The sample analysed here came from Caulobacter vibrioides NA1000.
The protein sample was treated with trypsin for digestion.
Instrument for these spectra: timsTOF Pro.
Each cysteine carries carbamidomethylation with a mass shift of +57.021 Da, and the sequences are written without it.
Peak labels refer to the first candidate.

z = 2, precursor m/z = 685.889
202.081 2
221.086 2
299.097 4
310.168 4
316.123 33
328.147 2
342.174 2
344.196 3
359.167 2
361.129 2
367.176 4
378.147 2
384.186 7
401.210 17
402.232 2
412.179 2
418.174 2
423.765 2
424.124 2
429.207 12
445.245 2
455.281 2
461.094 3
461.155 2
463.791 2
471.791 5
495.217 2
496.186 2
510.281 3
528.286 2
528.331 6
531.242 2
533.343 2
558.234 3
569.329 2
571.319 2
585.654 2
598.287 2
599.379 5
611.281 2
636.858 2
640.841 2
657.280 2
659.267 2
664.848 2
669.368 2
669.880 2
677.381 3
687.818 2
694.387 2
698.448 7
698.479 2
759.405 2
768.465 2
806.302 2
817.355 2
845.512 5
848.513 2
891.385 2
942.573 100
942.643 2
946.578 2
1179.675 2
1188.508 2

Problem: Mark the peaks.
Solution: y5 = 599.38 | y6 +V = 698.45 | y7 +F = 845.51 | y8 +P = 942.57 | y8²⁺ = 471.79 | y9²⁺ +I = 528.33 | b2 +SN = 202.08 | b3 +N = 316.12 | b4 +I = 429.21 | b3-NH3 = 299.10 | b4-NH3 = 412.18 | a4 = 401.21 | precursor-NH3²⁺ = 677.38 | int(NNI) = 342.17 | int(PFV) = 344.20 | int(PFVT) = 445.25

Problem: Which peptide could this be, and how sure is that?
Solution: SNNIPFVTPLLR (99%)

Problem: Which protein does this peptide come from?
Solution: S-adenosylmethionine-dependent methyltransferase (CCNA_00065, A0A0H3C5V4), residues 69 to 80.

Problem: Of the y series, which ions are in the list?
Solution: y5, y6, y7, y8 and y9.